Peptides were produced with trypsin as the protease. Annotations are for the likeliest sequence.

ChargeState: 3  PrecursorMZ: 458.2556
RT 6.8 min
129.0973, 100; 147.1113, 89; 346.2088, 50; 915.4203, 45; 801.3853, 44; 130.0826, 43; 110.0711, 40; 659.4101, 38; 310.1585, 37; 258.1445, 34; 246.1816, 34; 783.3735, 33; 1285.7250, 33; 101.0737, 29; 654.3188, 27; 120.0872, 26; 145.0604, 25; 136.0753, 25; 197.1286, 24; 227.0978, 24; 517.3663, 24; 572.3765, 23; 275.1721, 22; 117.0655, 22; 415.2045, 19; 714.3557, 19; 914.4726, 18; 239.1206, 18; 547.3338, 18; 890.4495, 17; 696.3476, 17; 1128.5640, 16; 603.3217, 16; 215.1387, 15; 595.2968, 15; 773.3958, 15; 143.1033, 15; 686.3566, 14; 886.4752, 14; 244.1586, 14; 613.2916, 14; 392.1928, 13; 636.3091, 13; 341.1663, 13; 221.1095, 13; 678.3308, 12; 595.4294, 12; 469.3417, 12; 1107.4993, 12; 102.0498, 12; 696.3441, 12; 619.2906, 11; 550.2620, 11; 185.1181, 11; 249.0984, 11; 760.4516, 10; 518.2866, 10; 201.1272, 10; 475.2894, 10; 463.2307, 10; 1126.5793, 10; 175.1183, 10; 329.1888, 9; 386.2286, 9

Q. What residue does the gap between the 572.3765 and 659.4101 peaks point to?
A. Measured gap 87.0336 versus residue mass 87.0320: a match to serine (S).

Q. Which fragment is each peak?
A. 147.1113 (y1 +K) | 275.1721 (y2 +Q) | 346.2088 (y3 +A) | 572.3765 (y5 +IL) | 659.4101 (y6 +S) | 760.4516 (y7 +T) | 1285.7250 (y12) | 145.0604 (b2 +SG) | 415.2045 (b4 +NR) | 714.3557 (b7 +PTT) | 801.3853 (b8 +S) | 914.4726 (b9 +I) | 258.1445 (y2-NH3) | 595.2968 (b6-H2O) | 696.3441 (b7-H2O) | 783.3735 (b8-H2O) | 392.1928 (b8-H2O++) | 117.0655 (a2) | 686.3566 (a7) | 773.3958 (a8) | 886.4752 (a9)

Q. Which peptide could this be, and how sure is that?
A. {"SGNRPTTSILAQK": 0.99}

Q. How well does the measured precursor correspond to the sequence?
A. The calculated m/z comes out at 458.2563, for an error of -1.5 ppm.

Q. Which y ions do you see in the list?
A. y1, y2, y3, y5, y6, y7 and y12.

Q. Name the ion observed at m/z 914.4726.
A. Ion b9 is the peak at m/z 914.4726: the first 9 residues (SGNRPTTSI), charge 1+.

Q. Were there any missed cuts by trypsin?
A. Missed cleavages: none.